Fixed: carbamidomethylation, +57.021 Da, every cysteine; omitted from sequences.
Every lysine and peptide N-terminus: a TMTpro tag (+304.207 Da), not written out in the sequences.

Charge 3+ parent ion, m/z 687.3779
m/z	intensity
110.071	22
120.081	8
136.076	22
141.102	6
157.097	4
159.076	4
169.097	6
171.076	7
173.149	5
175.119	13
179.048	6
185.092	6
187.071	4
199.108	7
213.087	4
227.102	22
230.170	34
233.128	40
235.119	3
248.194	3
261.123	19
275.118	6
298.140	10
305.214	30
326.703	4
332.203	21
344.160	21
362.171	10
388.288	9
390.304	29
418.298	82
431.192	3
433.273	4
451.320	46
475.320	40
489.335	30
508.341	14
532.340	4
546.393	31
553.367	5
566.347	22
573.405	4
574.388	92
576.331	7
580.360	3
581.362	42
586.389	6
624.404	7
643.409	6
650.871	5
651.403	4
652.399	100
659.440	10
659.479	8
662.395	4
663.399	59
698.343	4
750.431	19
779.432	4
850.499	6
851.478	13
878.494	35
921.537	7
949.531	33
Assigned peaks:
136.076  imm. Y
141.102  int(AP-CO)
157.097  int(SP-CO)
169.097  int(AP)
185.092  int(SP)
199.108  int(PE-CO)
213.087  int(PD)
227.102  int(PE)
233.128  int(PY-CO)
261.123  int(PY)
298.140  int(APE)
305.214  cleaved tag
332.203  y3^2
344.160  int(PYT-H2O)
362.171  int(PYT)
390.304  a1
418.298  b1
451.320  y1
553.367  a2
566.347  y2
581.362  b2
624.404  a3
652.399  b3
663.399  y3
750.431  y4
850.499  a5
851.478  y5
878.494  b5
921.537  a6
949.531  b6
Top candidate: IYAPEAPYTSPDK 99%
Modified residues: only the fixed ones; Precursor mass error: -0.2 ppm; Bonds covered: 10 of 12; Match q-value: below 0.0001; Protein: Sister chromatid cohesion protein PDS5 homolog B (PDS5B, Q9NTI5); Organism: Homo sapiens; Neutral mass: 2059.112 Da

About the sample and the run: Material from Homo sapiens was analysed. Cleaved with trypsin. MS2 spectra: HCD, acquired on Orbitrap Exploris 480.